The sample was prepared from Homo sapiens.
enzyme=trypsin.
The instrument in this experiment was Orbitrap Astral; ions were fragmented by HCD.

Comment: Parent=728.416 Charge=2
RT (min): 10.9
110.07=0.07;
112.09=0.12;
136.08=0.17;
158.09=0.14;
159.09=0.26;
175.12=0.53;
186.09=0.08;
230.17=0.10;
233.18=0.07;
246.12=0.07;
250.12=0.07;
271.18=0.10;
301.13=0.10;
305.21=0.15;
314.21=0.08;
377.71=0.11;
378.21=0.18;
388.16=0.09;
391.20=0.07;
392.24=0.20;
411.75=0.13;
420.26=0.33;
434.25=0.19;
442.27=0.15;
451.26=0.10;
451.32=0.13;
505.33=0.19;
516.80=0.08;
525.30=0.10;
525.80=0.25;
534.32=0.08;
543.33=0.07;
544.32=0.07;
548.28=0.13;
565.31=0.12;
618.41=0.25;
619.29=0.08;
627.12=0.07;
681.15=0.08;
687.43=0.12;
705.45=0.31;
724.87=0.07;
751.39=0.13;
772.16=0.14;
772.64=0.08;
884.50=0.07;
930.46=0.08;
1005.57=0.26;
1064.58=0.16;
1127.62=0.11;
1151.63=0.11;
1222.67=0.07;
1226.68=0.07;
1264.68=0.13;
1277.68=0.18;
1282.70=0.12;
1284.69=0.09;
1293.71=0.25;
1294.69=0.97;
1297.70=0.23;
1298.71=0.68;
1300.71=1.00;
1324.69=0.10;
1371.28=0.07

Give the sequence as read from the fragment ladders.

The uncharged mass of the precursor at m/z 728.416 (2+) is 1454.817 Da.

The y-ion series, read from the C-terminus, with a start of 19.018 (water plus a proton):
y1 175.12: +156.10 = R
y3 451.26: +276.14 = a gap that may be L/I + Y (this step gives no order)
y4 565.31: +114.05 = N
y5 751.39: +186.08 = W
y 1064.58: +313.19 = an unassigned stretch
Last y ion to whole peptide (MH+): 391.24 = S with the terminal +304.21

b ions in order from the N-terminus, measured from a proton (1.007):
b1 392.24: +391.23 = S with the terminal +304.21
b2 505.33: +113.09 = L/I
b3 618.41: +113.08 = L/I
b4 705.45: +87.04 = S
b6 1005.57: +300.12 = a gap that may be H + Y, or N + W (this step gives no order)
The gap from the last b ion to the whole peptide (MH+, less water) is 432.24, which corresponds to an unassigned stretch

From these steps alone: [TMTpro]-SLLSWN[276.14]R. L = Leu or Ile.

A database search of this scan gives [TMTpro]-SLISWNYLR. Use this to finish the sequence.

- YL: calculated 276.147, observed 276.14
Peptide mass: 1454.821 Da (calculated).

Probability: 99%
Interpreted peaks: 175.12 (y1) | 451.26 (y3) | 565.31 (y4) | 751.39 (y5) | 1064.58 (y8) | 392.24 (b1) | 505.33 (b2) | 618.41 (b3) | 705.45 (b4) | 1005.57 (b6) | 158.09 (y1-NH3) | 271.18 (y2-NH3) | 548.28 (y4-NH3) | 687.43 (b4-H2O) | 1264.68 (b8-NH3) | 314.21 (internal-LIS) | 388.16 (internal-SWN) | 391.20 (internal-NYL) | 112.09 (imm R-NH3) | 136.08 (imm Y) | 159.09 (imm W) | 305.21 (intact tag)